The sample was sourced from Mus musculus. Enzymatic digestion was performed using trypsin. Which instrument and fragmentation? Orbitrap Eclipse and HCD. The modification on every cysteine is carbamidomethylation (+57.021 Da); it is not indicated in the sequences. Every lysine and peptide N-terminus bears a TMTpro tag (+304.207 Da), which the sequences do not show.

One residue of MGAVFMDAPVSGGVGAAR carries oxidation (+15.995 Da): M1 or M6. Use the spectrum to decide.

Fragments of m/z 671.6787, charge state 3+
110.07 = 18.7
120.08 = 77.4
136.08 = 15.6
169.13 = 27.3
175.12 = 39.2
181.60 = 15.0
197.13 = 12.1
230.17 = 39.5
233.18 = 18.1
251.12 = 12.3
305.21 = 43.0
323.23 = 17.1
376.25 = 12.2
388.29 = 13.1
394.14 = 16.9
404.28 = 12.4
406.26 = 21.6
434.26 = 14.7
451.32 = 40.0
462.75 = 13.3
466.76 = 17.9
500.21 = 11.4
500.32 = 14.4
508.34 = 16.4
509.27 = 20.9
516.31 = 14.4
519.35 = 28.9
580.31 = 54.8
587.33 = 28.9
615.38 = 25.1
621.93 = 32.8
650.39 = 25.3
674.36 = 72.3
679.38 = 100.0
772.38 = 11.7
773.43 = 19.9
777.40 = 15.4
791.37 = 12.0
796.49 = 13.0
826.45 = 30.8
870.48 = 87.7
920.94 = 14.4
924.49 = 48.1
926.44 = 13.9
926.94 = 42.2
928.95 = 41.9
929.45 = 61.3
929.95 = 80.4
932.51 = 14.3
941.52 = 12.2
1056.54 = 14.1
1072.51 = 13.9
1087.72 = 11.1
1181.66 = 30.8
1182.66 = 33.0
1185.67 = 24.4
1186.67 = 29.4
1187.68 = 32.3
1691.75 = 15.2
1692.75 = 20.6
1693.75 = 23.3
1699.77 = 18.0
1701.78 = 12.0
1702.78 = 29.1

Modification site M1, peptide M(ox)GAVFMDAPVSGGVGAAR. What is seen for b3 at 580.31, b4 at 679.38 and b5 at 826.45 fits M1 and does not fit M6.

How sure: 0.99
Labelled peaks:
- y1, 175.12
- y7, 587.33
- y8, 674.36
- y9, 773.43
- y10, 870.48
- y11, 941.52
- y12, 1056.54
- b2, 509.27
- b3, 580.31
- b4, 679.38
- b5, 826.45
- b7, 1072.51
- y11-17, 924.49
- y11-17(2+), 462.75
- b3-64, 516.31
- b4-64, 615.38
- internal FMD, 394.14
- Imm-F, 120.08
- cleaved tag, 305.21